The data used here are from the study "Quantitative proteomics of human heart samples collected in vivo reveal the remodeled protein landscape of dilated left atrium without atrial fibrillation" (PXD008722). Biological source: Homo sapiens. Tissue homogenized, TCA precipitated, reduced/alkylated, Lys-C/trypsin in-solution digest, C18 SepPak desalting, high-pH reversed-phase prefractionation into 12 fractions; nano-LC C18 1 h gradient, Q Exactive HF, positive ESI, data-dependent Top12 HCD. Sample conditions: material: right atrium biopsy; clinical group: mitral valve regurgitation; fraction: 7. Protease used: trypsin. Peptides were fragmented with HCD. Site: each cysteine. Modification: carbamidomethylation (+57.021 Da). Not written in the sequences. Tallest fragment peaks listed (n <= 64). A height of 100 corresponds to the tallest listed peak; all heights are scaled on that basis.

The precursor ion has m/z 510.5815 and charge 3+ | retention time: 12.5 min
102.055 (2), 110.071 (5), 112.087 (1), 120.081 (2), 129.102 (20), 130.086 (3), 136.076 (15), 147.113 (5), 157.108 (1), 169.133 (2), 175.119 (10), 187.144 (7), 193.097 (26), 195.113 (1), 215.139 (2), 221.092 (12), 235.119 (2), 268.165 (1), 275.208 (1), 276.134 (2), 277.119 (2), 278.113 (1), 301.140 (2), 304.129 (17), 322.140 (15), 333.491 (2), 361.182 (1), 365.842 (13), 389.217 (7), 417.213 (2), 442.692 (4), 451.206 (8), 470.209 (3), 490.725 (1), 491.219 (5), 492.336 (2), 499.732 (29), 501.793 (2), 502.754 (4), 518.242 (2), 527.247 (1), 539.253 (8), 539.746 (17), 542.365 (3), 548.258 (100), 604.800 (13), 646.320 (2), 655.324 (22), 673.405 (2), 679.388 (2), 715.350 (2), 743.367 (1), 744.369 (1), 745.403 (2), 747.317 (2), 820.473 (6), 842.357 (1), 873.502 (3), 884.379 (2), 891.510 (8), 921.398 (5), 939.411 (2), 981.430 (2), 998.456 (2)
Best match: GYTLPPHCSRGER, near certain, 99%
Modifications: only the fixed ones
Precursor mass error: +1.4 ppm
Share of listed intensity explained: 74%
Taxon: Homo sapiens
Order not fixed by the main ion series: G1-Y2, H7-R10, G11-E12
Assigned peaks: 548.258 = y_9++, 499.732 = y_8++, 193.097 = a_2, 655.324 = y_11++, 539.746 = y_9-NH3++, 304.129 = b_3-H2O, 136.076 = imm(Y), 322.140 = b_3, 604.800 = y_10++, 221.092 = b_2, 175.119 = y_1, 451.206 = y_7++, 539.253 = y_9-H2O++, 187.144 = int TL-CO, 491.219 = y_8-NH3++, 110.071 = imm(H), 442.692 = y_7-NH3++, 998.456 = y_8, 417.213 = b_4-H2O, 981.430 = y_8-NH3, 747.317 = y_6-NH3, 215.139 = int TL, 235.119 = int PH, 646.320 = y_11-H2O++, 102.055 = imm(E), 884.379 = y_7-NH3, 112.087 = imm(R-NH3), 195.113 = int PP, 157.108 = y_1-H2O, 361.182 = y_3, 490.725 = y_8-H2O++